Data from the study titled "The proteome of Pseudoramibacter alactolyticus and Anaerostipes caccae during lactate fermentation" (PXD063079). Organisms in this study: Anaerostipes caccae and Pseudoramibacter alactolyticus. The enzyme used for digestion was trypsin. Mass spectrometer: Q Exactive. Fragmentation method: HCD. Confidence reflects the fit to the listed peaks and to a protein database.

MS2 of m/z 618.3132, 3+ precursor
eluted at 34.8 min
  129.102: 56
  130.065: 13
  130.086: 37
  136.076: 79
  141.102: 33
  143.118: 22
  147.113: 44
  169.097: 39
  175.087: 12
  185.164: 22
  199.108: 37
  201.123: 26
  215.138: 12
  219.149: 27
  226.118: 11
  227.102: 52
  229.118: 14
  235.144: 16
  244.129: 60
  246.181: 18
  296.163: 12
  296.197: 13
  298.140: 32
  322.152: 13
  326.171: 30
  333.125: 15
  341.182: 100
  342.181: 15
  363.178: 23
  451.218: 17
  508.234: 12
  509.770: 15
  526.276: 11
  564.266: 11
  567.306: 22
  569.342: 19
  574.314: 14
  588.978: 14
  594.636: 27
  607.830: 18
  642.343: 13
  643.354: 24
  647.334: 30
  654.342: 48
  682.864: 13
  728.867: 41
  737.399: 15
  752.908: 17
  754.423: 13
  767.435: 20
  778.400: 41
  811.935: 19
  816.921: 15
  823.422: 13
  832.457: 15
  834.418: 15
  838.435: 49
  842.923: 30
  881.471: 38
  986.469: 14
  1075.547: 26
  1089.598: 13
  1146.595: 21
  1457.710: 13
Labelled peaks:
147.113	y1 +K
246.181	y2 +V
567.306	y5 +GTY
654.342	y6 +S
767.435	y7 +I
881.471	y8 +N
509.770	y9 2+ +H
1075.547	y10 +G
1146.595	y11 +A
647.334	y12 2+ +F
728.867	y13 2+ +Y
778.400	y14 2+ +V
842.923	y15 2+ +E
594.636	y16 3+ +P
169.097	b2 +AP
298.140	b3 +E
129.102	y1-H2O
130.086	y1-NH3
834.418	y15-NH3 2+
141.102	a2
326.171	int. PEV
136.076	immonium Y
Best hit: APEVYFAGHNISGTYVK
Chance of being right: 0.99
Could also be: none in contention
Elemental formula: C86H125N21O25
Backbone bonds with an ion: 14 of 16
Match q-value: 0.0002
Source protein: Glucose-6-phosphate isomerase (pgi, B0MH85)
Species: Anaerostipes caccae
Measured neutral mass: 1851.918 Da